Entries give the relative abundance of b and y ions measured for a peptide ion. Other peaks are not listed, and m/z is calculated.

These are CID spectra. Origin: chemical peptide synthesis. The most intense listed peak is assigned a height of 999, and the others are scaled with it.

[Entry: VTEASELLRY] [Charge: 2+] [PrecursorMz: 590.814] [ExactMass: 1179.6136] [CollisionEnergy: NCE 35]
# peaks
1) 182.081 [55] y1
2) 201.123 [58] b2
3) 330.166 [20] b3
4) 338.182 [304] y2
5) 347.200 [2] y5++
6) 401.203 [74] b4
7) 451.266 [208] y3
8) 488.235 [27] b5
9) 500.277 [999] b9++
10) 541.280 [42] y9++
11) 564.350 [120] y4
12) 617.278 [39] b6
13) 693.393 [75] y5
14) 730.362 [77] b7
15) 780.425 [184] y6
16) 843.446 [125] b8
17) 851.462 [112] y7
18) 980.505 [176] y8
19) 999.547 [296] b9
20) 1081.552 [18] y9

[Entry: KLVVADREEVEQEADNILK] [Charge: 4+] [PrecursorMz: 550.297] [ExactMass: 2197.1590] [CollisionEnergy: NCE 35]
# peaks
1) 171.131 [1] b3++
2) 187.144 [8] y3++
3) 220.665 [1] b4++
4) 242.186 [13] b2
5) 244.166 [4] y4++
6) 256.184 [4] b5++
7) 260.197 [85] y2
8) 261.501 [13] b7+++
9) 301.679 [11] y5++
10) 304.515 [1] b8+++
11) 313.697 [5] b6++
12) 337.198 [87] y6++
13) 341.255 [11] b3
14) 347.529 [5] b9+++
15) 373.281 [26] y3
16) 380.552 [23] b10+++
17) 391.748 [12] b7++
18) 401.719 [61] y7++
19) 423.566 [164] b11+++
20) 440.323 [19] b4
21) 465.748 [409] y8++
22) 466.253 [409] b12+++
23) 487.324 [84] y4
24) 511.360 [19] b5
25) 520.790 [246] b9++
26) 524.934 [13] y13+++
27) 530.269 [52] y9++
28) 532.946 [416] b14+++
29) 563.276 [11] y14+++
30) 570.325 [908] b10++
31) 571.288 [670] b15+++
32) 579.804 [10] y10++
33) 586.955 [6] y15+++
34) 602.351 [562] y5
35) 609.302 [52] b16+++
36) 619.978 [1] y16+++
37) 626.387 [44] b6
38) 634.846 [999] b11++
39) 644.325 [40] y11++
40) 653.001 [7] y17+++
41) 673.388 [951] y6
42) 684.692 [525] b18+++
43) 690.695 [46] y18+++
44) 698.875 [839] b12++
45) 763.396 [736] b13++
46) 782.488 [10] b7
47) 798.915 [34] b14++
48) 802.430 [505] y7
49) 844.410 [2] y14++
50) 856.429 [20] b15++
51) 911.531 [1] b8
52) 913.450 [216] b16++
53) 929.463 [10] y16++
54) 930.489 [60] y8
55) 969.992 [330] b17++
56) 978.997 [1] y17++
57) 1026.534 [2] b18++
58) 1035.539 [1] y18++
59) 1040.573 [2] b9
60) 1059.532 [2] y9
61) 1158.600 [1] y10
62) 1268.684 [1] b11

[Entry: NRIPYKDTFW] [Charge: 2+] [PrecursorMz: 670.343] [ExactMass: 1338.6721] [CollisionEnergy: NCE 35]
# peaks
1) 205.097 [81] y1
2) 271.151 [719] b2
3) 352.166 [324] y2
4) 384.235 [999] b3
5) 386.727 [18] b6++
6) 430.203 [24] y6++
7) 444.240 [248] b7++
8) 453.213 [49] y3
9) 478.729 [5] y7++
10) 481.288 [86] b4
11) 494.764 [182] b8++
12) 535.271 [14] y8++
13) 568.240 [416] y4
14) 568.298 [416] b9++
15) 613.322 [63] y9++
16) 644.352 [767] b5
17) 696.335 [165] y5
18) 772.446 [749] b6
19) 859.398 [44] y6
20) 887.473 [634] b7
21) 956.451 [362] y7
22) 988.521 [246] b8
23) 1069.535 [106] y8
24) 1135.589 [126] b9
25) 1225.636 [1] y9

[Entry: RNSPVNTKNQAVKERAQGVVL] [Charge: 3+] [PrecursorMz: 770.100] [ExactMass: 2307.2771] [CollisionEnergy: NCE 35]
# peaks
1) 228.122 [30] b4++
2) 231.170 [15] y2
3) 271.151 [149] b2
4) 330.239 [37] y3
5) 334.677 [8] b6++
6) 358.183 [114] b3
7) 371.732 [36] y7++
8) 385.201 [148] b7++
9) 387.260 [51] y4
10) 436.253 [44] y8++
11) 449.249 [45] b8++
12) 455.236 [965] b4
13) 500.301 [79] y9++
14) 506.270 [233] b9++
15) 515.319 [53] y5
16) 554.305 [353] b5
17) 570.299 [951] b10++
18) 585.354 [127] y11++
19) 586.356 [330] y6
20) 605.818 [101] b11++
21) 649.383 [158] y12++
22) 655.352 [473] b12++
23) 668.347 [493] b6
24) 706.404 [837] y13++
25) 719.400 [229] b13++
26) 742.457 [586] y7
27) 769.395 [18] b7
28) 783.921 [84] b14++
29) 861.972 [167] b15++
30) 871.500 [377] y8
31) 877.997 [7] y16++
32) 897.490 [629] b8
33) 927.531 [37] y17++
34) 961.519 [334] b17++
35) 976.058 [63] y18++
36) 990.030 [93] b18++
37) 999.595 [589] y9
38) 1011.533 [180] b9
39) 1019.574 [99] y19++
40) 1039.564 [999] b19++
41) 1076.595 [85] y20++
42) 1089.099 [127] b20++
43) 1098.663 [351] y10
44) 1139.592 [32] b10
45) 1169.700 [203] y11
46) 1210.629 [22] b11
47) 1297.759 [92] y12
48) 1309.697 [31] b12
49) 1411.802 [62] y13
50) 1566.835 [9] b14
51) 1640.944 [3] y15

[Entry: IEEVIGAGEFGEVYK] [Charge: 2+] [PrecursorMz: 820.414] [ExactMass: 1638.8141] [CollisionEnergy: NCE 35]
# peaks
1) 243.134 [23] b2
2) 310.176 [42] y2
3) 372.177 [83] b3
4) 409.245 [47] y3
5) 436.213 [1] y7++
6) 464.724 [1] y8++
7) 471.245 [184] b4
8) 500.243 [6] y9++
9) 528.753 [21] y10++
10) 538.287 [68] y4
11) 584.329 [177] b5
12) 585.295 [42] y11++
13) 595.309 [107] y5
14) 634.830 [6] y12++
15) 641.350 [57] b6
16) 699.351 [58] y13++
17) 712.388 [221] b7
18) 742.377 [151] y6
19) 763.872 [9] y14++
20) 769.409 [56] b8
21) 871.420 [100] y7
22) 898.452 [91] b9
23) 928.441 [608] y8
24) 999.478 [230] y9
25) 1045.520 [71] b10
26) 1056.500 [999] y10
27) 1102.542 [57] b11
28) 1169.584 [369] y11
29) 1231.584 [66] b12
30) 1268.652 [75] y12
31) 1330.652 [95] b13
32) 1397.695 [53] y13
33) 1493.716 [69] b14
34) 1526.737 [1] y14

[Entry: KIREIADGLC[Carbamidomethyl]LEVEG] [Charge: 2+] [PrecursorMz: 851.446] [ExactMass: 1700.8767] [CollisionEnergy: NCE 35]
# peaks
1) 242.186 [4] b2
2) 304.150 [18] y3
3) 398.287 [18] b3
4) 433.193 [16] y4
5) 442.253 [16] b8++
6) 527.330 [29] b4
7) 546.277 [34] y5
8) 578.811 [51] b10++
9) 635.353 [110] b11++
10) 640.414 [81] b5
11) 699.874 [671] b12++
12) 706.308 [113] y6
13) 711.451 [114] b6
14) 749.408 [999] b13++
15) 787.398 [77] y14++
16) 813.930 [963] b14++
17) 819.392 [47] y7
18) 826.478 [596] b7
19) 876.413 [65] y8
20) 883.500 [30] b8
21) 991.440 [17] y9
22) 996.584 [207] b9
23) 1062.477 [21] y10
24) 1156.614 [34] b10
25) 1175.561 [7] y11
26) 1269.698 [92] b11
27) 1304.604 [8] y12
28) 1398.741 [45] b12
29) 1460.705 [12] y13
30) 1497.809 [15] b13
31) 1573.789 [15] y14

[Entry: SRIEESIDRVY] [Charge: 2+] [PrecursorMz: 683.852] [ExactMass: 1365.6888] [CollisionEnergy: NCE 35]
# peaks
1) 244.140 [71] b2
2) 281.150 [24] y2
3) 333.184 [1] y5++
4) 357.224 [29] b3
5) 408.217 [5] b7++
6) 437.251 [806] y3
7) 441.222 [16] y7++
8) 465.730 [6] b8++
9) 486.267 [311] b4
10) 505.743 [3] y8++
11) 543.781 [783] b9++
12) 552.278 [69] y4
13) 562.285 [18] y9++
14) 593.315 [229] b10++
15) 615.310 [327] b5
16) 640.336 [45] y10++
17) 665.362 [83] y5
18) 702.342 [65] b6
19) 752.394 [376] y6
20) 815.426 [159] b7
21) 881.436 [285] y7
22) 930.453 [999] b8
23) 1010.479 [159] y8
24) 1086.554 [1] b9
25) 1123.563 [248] y9
26) 1185.622 [6] b10
27) 1279.664 [1] y10

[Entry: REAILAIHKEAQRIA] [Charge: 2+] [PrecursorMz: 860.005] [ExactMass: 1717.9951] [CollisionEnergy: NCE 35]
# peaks
1) 286.151 [30] b2
2) 357.188 [91] b3
3) 359.240 [31] y3
4) 384.242 [49] b7++
5) 408.240 [9] y7++
6) 452.772 [76] b8++
7) 470.272 [143] b4
8) 487.299 [51] y4
9) 516.819 [52] b9++
10) 533.312 [49] y9++
11) 558.336 [520] y5
12) 581.341 [80] b10++
13) 583.356 [288] b5
14) 625.372 [59] y11++
15) 654.393 [396] b6
16) 680.888 [107] b12++
17) 687.378 [188] y6
18) 717.433 [101] y13++
19) 758.939 [539] b13++
20) 767.477 [979] b7
21) 781.954 [180] y14++
22) 815.473 [999] y7
23) 815.481 [999] b14++
24) 904.536 [235] b8
25) 952.532 [300] y8
26) 1032.631 [198] b9
27) 1065.616 [98] y9
28) 1136.653 [126] y10
29) 1161.674 [354] b10
30) 1232.711 [80] b11
31) 1249.738 [100] y11
32) 1362.822 [62] y12
33) 1433.859 [100] y13
34) 1562.901 [103] y14

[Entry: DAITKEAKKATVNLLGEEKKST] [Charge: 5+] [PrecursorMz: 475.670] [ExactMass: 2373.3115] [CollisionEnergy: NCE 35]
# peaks
1) 155.101 [17] y4+++
2) 168.100 [1] y3++
3) 187.071 [654] b2
4) 198.115 [15] y5+++
5) 207.098 [45] y2
6) 232.147 [78] y4++
7) 241.129 [24] y6+++
8) 265.153 [31] b5++
9) 286.496 [71] b8+++
10) 296.669 [591] y5++
11) 300.155 [219] b3
12) 329.194 [24] b9+++
13) 329.674 [24] b6++
14) 335.526 [142] y9+++
15) 361.190 [24] y6++
16) 365.193 [33] b7++
17) 373.540 [51] y10+++
18) 386.556 [52] b11+++
19) 401.203 [131] b4
20) 406.563 [34] y11+++
21) 419.578 [112] b12+++
22) 429.240 [133] b8++
23) 440.245 [121] y12+++
24) 457.593 [213] b13+++
25) 463.287 [290] y4
26) 495.287 [234] b14+++
27) 529.298 [207] b5
28) 532.982 [278] b15+++
29) 551.989 [121] b16+++
30) 559.806 [999] y10++
31) 573.000 [341] y16+++
32) 579.330 [110] b11++
33) 595.004 [615] b17+++
34) 609.340 [126] y11++
35) 628.864 [310] b12++
36) 638.018 [83] b18+++
37) 658.341 [930] b6
38) 658.713 [930] y18+++
39) 680.716 [71] b19+++
40) 685.886 [608] b13++
41) 695.383 [366] y13++
42) 721.373 [83] y6
43) 723.414 [37] b20+++
44) 729.378 [65] b7
45) 730.090 [36] y20+++
46) 742.428 [665] b14++
47) 752.425 [10] b21+++
48) 753.769 [7] y21+++
49) 759.430 [68] y14++
50) 778.394 [426] y7
51) 798.970 [195] b15++
52) 823.478 [6] y15++
53) 827.480 [204] b16++
54) 857.473 [18] b8
55) 891.478 [71] y8
56) 923.518 [17] y17++
57) 956.523 [16] b18++
58) 985.568 [3] b9
59) 987.565 [1] y18++
60) 1004.562 [4] y9
61) 1020.570 [1] b19++
62) 1056.605 [4] b10
63) 1084.618 [3] b20++
64) 1094.631 [1] y20++
65) 1118.605 [1] y10
66) 1128.134 [1] b21++
67) 1256.721 [2] b12
68) 1370.764 [1] b13